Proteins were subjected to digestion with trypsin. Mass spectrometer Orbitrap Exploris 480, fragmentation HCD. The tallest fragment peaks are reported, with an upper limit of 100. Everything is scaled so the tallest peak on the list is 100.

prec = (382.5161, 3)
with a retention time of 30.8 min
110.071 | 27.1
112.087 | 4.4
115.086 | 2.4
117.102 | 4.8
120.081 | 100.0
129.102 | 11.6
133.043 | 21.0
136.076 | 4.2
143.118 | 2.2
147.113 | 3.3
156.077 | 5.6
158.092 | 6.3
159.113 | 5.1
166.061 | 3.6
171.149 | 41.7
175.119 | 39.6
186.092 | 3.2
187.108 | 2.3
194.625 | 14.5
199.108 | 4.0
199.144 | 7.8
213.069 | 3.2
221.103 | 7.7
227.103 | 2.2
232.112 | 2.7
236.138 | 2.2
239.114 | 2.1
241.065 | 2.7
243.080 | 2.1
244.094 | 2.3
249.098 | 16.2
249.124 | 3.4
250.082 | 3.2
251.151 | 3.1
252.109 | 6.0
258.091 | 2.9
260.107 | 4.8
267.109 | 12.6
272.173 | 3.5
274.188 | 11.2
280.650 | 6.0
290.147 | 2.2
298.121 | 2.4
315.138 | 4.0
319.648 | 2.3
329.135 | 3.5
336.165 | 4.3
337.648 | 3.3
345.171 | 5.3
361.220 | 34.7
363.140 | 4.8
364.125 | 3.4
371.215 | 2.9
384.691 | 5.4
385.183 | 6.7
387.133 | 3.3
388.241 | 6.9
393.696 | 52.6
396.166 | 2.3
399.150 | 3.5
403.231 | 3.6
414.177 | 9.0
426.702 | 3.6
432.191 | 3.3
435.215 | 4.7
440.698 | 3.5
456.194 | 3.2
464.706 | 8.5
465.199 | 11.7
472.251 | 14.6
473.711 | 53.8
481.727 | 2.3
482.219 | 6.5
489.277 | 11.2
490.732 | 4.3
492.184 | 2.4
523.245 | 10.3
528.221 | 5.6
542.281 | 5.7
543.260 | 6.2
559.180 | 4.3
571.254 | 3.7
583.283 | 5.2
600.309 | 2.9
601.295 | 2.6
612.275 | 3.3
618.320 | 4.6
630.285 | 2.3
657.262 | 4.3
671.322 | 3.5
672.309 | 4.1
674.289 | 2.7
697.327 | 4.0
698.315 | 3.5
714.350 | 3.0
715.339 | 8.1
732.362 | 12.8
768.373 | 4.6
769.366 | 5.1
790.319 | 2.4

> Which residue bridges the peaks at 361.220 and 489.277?
A difference of 128.057 is observed; it matches glutamine (Q), residue mass 128.059.

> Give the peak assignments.
m/z 120.081: F immonium
m/z 175.119: y_1
m/z 361.220: y_3
m/z 110.071: H immonium
m/z 472.251: y_4-NH3
m/z 732.362: y_6
m/z 274.188: y_2
m/z 489.277: y_4
m/z 414.177: b_3
m/z 715.339: y_6-NH3
m/z 158.092: y_1-NH3
m/z 528.221: b_4
m/z 435.215: y_7 2+
m/z 618.320: y_5
m/z 112.087: R-NH3 immonium
m/z 490.732: y_8-H2O 2+
m/z 657.262: b_5
m/z 426.702: y_7-NH3 2+
m/z 329.135: b_5 2+
m/z 249.124: a_2
m/z 714.350: y_6-H2O
m/z 600.309: y_5-H2O
m/z 601.295: y_5-NH3
m/z 396.166: b_3-H2O
m/z 236.138: y_4-H2O 2+

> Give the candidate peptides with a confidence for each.
FEHNEQSVR
Assignment confidence: almost certain, 99%

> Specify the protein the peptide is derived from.
Deoxyguanosinetriphosphate triphosphohydrolase (GQ588_03375, A0A857DH01), residues 130 to 138.

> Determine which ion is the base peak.
m/z 120.081 is identified as F immonium, representing the immonium ion of phenylalanine.

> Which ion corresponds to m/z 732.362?
m/z 732.362 is y_6: the last 6 residues (NEQSVR), charge 1+.

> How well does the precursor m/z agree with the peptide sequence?
The error is +0.3 ppm relative to the theoretical m/z of 382.5160.